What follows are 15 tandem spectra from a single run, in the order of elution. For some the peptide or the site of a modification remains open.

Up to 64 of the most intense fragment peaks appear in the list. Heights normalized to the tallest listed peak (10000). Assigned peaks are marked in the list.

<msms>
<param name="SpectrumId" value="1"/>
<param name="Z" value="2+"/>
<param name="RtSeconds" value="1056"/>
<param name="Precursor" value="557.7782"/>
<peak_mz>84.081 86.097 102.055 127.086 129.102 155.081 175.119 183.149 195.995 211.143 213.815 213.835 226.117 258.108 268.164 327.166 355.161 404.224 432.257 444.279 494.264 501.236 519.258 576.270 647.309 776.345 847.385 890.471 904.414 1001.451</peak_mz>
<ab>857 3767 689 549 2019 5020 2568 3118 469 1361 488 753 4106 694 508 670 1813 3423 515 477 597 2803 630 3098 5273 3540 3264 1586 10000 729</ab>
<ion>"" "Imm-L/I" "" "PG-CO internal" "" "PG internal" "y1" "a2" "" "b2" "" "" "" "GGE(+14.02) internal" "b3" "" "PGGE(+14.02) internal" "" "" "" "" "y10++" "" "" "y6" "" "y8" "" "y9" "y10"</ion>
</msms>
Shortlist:
1. LPGGE(+14.02)TGDQAR	0.80

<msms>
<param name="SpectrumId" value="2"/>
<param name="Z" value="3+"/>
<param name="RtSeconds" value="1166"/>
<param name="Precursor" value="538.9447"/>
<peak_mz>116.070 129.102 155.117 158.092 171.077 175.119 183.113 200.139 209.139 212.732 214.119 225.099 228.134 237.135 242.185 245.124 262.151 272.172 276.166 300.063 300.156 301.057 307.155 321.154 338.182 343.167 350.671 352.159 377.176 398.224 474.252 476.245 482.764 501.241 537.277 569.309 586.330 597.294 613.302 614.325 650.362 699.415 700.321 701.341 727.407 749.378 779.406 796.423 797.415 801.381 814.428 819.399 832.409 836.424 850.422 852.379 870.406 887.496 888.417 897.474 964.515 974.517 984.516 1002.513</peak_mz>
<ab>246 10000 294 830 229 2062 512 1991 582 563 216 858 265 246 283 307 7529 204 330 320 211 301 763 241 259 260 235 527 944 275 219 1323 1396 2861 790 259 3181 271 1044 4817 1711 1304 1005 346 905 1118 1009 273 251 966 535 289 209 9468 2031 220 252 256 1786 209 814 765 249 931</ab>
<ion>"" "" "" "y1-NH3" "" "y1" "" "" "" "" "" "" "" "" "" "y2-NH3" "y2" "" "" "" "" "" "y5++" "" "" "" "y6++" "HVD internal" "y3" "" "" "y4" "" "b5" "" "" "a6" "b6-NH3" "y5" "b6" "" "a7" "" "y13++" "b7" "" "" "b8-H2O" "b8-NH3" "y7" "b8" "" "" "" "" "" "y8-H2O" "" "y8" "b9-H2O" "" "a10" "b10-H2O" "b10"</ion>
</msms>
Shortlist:
1. RGE(+14.02)SGLISTSHVDSR	0.30
2. RGE(+14.02)SGIISTSHVDSR	0.30
3. R(+14.02)GESGLISTSHVDSR	0.20

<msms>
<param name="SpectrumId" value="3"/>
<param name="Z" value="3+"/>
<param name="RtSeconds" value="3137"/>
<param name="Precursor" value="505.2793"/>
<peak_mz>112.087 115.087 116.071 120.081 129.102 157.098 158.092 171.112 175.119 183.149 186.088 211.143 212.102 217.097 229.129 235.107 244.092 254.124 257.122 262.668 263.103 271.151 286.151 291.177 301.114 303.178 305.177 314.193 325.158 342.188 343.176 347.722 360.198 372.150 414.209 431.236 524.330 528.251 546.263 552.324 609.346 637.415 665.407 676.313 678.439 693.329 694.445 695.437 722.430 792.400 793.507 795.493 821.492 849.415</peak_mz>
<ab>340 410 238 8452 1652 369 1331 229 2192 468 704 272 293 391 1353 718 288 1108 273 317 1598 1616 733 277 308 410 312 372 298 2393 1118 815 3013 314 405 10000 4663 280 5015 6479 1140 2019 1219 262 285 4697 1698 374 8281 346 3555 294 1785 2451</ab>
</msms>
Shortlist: no reliable match

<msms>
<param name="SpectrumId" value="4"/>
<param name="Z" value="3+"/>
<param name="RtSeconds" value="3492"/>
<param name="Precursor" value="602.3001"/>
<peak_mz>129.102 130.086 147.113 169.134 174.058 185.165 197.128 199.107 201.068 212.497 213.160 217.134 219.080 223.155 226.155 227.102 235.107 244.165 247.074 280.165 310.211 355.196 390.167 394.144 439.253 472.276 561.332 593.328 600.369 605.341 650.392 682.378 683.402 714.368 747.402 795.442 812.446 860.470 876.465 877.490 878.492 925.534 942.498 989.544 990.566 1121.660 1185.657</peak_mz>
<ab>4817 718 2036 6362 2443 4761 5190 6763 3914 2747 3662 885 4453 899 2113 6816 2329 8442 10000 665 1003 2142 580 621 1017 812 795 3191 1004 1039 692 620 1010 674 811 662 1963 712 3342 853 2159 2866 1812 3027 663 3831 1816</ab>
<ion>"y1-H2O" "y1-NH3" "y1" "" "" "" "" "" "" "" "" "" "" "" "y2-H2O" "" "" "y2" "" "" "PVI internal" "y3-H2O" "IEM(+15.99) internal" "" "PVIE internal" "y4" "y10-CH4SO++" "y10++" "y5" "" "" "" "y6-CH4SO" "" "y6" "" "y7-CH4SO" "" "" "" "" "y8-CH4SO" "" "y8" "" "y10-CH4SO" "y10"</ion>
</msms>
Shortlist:
1. MEFPN(+0.98)PVIEM(+15.99)KVEPK	0.85
Chemical formula: C81H129N17O25S2
Mass error: -0.1 ppm
Matched intensity: 37%
Order not shown by the fragments: M1-N5, P6-V7, I8-E9, V12-E13

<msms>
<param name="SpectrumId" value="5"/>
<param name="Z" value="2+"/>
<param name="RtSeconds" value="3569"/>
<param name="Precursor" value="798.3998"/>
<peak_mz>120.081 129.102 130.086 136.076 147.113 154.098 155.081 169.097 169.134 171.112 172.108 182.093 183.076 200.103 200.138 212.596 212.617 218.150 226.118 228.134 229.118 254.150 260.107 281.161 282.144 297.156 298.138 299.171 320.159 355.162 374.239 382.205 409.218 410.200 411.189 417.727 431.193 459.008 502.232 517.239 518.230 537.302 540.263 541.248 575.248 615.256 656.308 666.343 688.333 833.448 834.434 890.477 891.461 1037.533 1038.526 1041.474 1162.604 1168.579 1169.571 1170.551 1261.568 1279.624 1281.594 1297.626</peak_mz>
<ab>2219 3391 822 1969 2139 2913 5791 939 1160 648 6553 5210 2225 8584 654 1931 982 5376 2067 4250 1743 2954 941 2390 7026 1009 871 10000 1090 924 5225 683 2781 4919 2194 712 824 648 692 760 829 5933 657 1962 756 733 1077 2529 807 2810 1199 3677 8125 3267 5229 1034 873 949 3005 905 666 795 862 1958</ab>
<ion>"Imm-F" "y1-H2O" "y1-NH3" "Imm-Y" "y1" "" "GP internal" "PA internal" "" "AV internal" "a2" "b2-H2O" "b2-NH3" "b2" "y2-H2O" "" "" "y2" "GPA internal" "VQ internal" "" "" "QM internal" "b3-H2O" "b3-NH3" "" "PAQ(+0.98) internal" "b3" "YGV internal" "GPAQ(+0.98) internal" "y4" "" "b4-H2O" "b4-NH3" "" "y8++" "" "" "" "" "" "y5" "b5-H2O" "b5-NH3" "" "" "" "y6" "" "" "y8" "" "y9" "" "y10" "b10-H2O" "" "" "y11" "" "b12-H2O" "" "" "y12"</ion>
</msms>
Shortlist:
1. QAVQMFGPAQ(+0.98)YGVAK	0.98
Chemical formula: C72H110N18O21S
Mass error: +2.3 ppm
Matched intensity: 77%
Order not shown by the fragments: Q1-A2, P8-A9, G12-V13

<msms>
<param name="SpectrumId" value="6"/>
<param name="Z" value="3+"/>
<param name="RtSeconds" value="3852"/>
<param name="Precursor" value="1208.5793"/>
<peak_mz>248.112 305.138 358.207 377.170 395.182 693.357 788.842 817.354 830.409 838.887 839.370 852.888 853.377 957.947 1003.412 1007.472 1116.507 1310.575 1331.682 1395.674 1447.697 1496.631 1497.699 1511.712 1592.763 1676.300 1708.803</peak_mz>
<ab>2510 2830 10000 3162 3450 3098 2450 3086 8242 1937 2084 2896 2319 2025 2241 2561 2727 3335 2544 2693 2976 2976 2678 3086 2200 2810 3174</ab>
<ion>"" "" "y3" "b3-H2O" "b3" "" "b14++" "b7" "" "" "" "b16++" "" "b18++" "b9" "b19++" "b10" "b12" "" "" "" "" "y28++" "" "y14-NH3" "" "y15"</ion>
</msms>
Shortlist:
1. HAWSFSTGELHGHEGAPLVIGDVM(+15.99)YVHSSFPNK selected as M+1	0.75
2. HAWSFSTGELHGHEGAPLVIGDVMYVH(+15.99)SSFPNK selected as M+1	0.10
The peaks do not settle the modification site.

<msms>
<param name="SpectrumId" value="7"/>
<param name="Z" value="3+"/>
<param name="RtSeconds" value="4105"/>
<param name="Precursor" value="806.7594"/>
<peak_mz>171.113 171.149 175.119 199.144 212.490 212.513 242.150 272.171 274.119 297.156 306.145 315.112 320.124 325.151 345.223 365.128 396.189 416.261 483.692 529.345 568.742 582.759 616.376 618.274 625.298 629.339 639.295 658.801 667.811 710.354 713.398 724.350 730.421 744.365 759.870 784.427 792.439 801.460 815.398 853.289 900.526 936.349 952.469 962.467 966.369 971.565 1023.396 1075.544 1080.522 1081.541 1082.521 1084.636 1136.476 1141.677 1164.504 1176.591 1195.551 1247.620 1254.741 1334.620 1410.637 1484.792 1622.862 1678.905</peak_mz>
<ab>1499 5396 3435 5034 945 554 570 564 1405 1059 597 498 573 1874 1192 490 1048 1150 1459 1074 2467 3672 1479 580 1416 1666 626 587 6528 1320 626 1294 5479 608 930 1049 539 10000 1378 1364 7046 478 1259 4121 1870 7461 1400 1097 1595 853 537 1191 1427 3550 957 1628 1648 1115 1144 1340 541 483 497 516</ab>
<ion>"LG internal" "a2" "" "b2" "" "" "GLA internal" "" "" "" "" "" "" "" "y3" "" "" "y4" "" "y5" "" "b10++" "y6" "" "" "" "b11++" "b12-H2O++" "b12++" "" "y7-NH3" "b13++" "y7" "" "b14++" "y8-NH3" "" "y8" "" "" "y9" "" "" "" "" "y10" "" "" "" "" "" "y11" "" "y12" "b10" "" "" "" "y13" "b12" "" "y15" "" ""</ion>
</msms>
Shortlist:
1. VVISTHC(+57.02)HDDLGLAVANSLAGVR(+14.02)	0.40

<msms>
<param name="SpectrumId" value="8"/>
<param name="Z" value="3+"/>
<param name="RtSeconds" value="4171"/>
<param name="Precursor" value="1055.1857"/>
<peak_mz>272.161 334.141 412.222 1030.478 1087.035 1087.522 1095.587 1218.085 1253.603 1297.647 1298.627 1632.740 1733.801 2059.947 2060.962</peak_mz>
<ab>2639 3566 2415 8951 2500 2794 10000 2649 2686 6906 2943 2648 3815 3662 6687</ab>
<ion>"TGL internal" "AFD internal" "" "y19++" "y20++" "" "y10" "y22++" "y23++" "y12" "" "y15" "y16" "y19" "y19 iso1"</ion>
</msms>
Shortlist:
1. GQTGLSIAFDLPTQTGYDSDHELARGEVGK selected as M+1	0.90
Chemical formula: C136H212N38O49
Matched intensity: 87%
Order not shown by the fragments: G1-I7, F9-D10, P12-Q14, G16-D18, S19-D20, H21-K30

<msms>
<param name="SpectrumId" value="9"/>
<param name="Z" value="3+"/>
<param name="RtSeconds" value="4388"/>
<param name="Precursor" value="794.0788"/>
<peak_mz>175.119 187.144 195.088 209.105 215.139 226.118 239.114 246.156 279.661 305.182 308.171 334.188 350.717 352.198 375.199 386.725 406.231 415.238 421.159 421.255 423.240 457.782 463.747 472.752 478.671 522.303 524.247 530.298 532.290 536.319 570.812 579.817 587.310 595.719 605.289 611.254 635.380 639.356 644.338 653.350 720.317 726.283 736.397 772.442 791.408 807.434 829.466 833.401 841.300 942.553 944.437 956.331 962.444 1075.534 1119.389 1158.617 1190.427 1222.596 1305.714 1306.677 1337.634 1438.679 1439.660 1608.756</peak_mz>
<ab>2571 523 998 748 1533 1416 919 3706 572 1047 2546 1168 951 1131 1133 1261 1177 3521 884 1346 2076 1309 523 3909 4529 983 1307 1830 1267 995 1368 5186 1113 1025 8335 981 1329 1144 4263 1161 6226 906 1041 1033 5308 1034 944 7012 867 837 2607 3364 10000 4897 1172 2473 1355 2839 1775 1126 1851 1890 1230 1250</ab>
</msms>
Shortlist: no peptide assigned

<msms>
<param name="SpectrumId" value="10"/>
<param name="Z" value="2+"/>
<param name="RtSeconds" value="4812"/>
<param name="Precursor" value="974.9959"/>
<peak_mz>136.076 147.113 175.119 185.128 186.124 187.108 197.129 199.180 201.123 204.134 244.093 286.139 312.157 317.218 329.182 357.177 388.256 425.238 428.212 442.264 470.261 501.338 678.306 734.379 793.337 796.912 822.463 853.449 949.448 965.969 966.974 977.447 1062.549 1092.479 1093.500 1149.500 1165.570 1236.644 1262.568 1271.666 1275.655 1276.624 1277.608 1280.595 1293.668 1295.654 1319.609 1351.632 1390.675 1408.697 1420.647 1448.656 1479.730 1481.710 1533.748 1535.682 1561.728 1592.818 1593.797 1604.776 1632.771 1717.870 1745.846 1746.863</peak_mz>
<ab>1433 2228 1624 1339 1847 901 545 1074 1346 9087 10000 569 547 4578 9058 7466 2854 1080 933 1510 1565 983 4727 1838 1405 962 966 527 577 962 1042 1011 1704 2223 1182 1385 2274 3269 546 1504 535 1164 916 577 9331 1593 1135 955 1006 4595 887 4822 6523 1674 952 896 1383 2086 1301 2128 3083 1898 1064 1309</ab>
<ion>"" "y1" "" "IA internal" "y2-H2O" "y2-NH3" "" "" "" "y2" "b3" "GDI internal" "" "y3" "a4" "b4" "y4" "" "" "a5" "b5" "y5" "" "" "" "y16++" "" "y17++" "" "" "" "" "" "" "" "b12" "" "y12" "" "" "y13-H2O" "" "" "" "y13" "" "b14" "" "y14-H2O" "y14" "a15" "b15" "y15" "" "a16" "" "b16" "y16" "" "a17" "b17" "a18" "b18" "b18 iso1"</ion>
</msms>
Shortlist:
1. AGDIIADGPSTELGELALGK + a sodium ion in place of a proton (+21.982 Da) (site open)	0.90

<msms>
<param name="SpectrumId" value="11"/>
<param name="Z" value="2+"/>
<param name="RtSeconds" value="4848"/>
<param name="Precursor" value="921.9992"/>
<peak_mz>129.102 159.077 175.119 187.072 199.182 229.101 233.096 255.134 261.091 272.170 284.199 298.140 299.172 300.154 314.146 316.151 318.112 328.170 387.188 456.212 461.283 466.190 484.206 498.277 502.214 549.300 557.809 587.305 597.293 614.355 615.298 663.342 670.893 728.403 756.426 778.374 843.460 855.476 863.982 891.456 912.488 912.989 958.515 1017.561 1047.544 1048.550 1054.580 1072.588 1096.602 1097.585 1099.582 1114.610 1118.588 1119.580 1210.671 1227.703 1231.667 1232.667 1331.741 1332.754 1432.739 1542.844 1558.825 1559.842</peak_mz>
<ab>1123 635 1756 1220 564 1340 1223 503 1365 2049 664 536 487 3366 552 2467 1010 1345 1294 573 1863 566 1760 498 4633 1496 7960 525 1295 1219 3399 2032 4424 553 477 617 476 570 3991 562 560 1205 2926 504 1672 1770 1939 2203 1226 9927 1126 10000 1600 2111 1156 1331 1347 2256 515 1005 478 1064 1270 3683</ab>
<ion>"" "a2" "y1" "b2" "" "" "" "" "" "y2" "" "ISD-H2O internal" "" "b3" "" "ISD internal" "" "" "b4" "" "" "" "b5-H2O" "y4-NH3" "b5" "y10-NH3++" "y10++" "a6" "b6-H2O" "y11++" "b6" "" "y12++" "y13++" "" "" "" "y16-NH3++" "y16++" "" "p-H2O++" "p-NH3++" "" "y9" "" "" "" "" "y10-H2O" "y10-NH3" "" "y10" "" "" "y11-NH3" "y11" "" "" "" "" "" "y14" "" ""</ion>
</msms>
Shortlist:
1. DAISDLIPGANFISRPR selected as M+1	0.99
Chemical formula: C81H132N24O25
Matched intensity: 63%
Order not shown by the fragments: G9-R15

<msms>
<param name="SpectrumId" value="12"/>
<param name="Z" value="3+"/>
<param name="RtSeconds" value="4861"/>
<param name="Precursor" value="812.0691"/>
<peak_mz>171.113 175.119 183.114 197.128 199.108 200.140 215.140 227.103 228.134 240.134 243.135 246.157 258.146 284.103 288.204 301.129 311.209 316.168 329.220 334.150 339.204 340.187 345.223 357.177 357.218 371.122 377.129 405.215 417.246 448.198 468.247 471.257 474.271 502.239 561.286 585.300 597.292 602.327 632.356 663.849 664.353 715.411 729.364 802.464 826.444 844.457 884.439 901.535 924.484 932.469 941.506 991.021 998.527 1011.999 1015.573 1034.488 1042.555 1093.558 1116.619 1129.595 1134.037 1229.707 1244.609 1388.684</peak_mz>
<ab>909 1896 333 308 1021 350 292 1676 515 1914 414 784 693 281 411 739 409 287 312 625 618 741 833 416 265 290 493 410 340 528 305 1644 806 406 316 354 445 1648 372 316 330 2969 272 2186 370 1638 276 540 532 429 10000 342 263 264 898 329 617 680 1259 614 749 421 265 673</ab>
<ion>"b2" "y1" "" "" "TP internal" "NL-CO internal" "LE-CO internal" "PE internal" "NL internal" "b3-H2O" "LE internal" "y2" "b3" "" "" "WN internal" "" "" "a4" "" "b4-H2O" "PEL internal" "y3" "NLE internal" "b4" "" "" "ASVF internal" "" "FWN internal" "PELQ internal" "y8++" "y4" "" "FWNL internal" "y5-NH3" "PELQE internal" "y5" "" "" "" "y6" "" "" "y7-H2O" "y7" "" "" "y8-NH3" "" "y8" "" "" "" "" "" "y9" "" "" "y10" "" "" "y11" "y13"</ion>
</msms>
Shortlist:
1. VASVFWNLEGSDSTPELQEVAR	0.99
Chemical formula: C107H164N28O37
Mass error: +1.7 ppm
Matched intensity: 73%
Order not shown by the fragments: V1-A2, F5-E9, G10-S11

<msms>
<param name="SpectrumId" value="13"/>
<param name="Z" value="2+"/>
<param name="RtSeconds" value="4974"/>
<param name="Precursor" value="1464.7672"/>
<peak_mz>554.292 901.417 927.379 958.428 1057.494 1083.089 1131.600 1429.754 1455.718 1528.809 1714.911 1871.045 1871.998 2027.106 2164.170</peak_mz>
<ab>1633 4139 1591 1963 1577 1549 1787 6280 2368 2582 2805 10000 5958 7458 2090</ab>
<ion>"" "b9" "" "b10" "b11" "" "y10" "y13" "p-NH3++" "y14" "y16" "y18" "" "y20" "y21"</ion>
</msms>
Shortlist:
1. AYNTSGGLHGVGVSVVNALSETLEVQVAR selected as M+1	0.90
Chemical formula: C126H207N37O43
Matched intensity: 80%
Order not shown by the fragments: A1-L8, G12-V13, S14-V15, N17-L19, S20-R29

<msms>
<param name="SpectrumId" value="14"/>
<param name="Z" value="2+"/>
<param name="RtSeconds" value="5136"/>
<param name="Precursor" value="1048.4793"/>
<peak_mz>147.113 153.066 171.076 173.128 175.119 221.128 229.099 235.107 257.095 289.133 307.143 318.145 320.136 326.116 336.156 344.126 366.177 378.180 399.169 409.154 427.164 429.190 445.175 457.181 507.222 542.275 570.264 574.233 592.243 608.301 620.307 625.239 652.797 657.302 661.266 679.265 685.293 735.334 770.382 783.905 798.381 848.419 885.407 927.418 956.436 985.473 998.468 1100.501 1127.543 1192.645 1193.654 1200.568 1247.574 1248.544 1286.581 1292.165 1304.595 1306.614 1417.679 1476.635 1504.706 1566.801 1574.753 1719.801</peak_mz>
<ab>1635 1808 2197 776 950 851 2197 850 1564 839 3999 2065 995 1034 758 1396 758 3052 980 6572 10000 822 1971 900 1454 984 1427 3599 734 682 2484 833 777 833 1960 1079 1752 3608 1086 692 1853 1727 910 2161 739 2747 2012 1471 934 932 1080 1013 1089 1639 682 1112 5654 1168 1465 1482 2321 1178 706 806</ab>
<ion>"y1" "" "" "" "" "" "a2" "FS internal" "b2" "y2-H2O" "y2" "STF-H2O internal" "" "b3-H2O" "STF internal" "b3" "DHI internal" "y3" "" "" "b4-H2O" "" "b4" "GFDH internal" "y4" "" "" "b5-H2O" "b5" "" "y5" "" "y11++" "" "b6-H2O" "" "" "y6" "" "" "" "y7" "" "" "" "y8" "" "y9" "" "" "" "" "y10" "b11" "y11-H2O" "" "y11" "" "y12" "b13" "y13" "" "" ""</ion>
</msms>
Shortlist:
1. C(+39.99)ISTFSIGFDHIDLEAC(+57.02)K	0.75

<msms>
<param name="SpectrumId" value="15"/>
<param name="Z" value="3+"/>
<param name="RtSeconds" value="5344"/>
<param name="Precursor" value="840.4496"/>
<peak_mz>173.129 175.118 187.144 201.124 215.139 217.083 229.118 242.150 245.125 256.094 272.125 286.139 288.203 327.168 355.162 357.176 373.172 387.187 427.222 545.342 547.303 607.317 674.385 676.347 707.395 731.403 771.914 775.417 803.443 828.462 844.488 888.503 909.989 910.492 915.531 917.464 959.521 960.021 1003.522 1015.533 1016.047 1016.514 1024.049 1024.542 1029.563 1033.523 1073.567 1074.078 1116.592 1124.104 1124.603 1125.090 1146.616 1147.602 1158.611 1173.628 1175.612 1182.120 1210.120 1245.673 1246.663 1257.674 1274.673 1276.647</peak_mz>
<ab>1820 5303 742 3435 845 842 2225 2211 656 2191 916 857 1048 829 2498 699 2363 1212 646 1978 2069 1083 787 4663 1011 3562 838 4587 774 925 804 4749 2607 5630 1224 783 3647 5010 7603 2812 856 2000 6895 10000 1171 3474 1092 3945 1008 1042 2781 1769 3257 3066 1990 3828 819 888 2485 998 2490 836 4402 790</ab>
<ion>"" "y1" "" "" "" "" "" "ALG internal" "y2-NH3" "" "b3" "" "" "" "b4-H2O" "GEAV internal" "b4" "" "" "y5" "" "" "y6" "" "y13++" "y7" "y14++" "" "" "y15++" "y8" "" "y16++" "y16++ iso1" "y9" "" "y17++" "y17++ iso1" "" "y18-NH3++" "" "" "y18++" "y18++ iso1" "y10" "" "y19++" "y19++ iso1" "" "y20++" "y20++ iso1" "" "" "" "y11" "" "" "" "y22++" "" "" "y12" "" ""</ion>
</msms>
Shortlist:
1. VGDTVEVYLERVENALGEAVLSR selected as M+1	0.99
Chemical formula: C109H180N30O38
Matched intensity: 52%
Order not shown by the fragments: G2-D3, A19-S22

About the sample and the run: The sample was sourced from Hyphomicrobium sp. MC8b. Experimental condition: strain: MC8b; material: cells; medium: mineral minimal medium; time: exponential phase; genome: PRJEB40967. The peptides result from digestion with trypsin. The peptides were measured on Q Exactive HF.